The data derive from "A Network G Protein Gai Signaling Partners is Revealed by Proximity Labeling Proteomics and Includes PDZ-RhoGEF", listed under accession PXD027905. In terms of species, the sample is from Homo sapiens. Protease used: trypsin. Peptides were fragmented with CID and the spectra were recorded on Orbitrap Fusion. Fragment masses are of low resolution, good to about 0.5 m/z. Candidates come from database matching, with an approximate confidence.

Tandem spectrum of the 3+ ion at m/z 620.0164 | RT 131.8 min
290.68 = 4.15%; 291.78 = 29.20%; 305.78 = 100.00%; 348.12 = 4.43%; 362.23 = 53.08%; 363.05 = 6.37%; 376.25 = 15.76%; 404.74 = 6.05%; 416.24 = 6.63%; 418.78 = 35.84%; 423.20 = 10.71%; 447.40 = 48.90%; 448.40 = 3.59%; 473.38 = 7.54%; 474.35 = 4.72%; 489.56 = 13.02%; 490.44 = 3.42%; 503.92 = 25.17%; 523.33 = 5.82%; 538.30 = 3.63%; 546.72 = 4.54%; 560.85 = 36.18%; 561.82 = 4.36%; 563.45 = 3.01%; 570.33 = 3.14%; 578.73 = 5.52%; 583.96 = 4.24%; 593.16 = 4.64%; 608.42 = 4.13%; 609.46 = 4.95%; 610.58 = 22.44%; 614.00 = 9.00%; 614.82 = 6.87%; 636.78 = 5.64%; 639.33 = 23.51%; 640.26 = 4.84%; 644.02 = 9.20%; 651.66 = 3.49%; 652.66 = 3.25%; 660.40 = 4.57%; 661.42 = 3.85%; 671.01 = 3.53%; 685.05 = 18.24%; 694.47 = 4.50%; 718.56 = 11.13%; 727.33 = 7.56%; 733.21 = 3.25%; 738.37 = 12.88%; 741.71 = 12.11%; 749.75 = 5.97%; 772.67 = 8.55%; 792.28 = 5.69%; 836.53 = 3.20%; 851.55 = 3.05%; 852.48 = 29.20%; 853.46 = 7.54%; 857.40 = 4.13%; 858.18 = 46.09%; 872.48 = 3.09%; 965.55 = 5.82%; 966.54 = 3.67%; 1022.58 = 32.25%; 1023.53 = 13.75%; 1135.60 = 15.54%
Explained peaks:
- b(3)++, 305.78
- b(4)++, 362.23
- b(2), 416.24
- b(5)++, 418.78
- y(3), 423.20
- b(6)++, 447.40
- b(7)++, 503.92
- y(4), 538.30
- b(8)++, 560.85
- b(9)++, 610.58
- parent-H2O+++, 614.00
- y(5), 639.33
- y(5) 13C, 640.26
- b(11)++, 718.56
- y(6), 738.37
- b(5), 836.53
- y(7), 852.48
- y(7) 13C, 853.46
- y(8), 965.55
- y(8) 13C, 966.54
- y(9), 1022.58
- y(9) 13C, 1023.53
- y(10), 1135.60
Top candidate: (tmt)-VSH(cam)LLGINVTDFTR, likely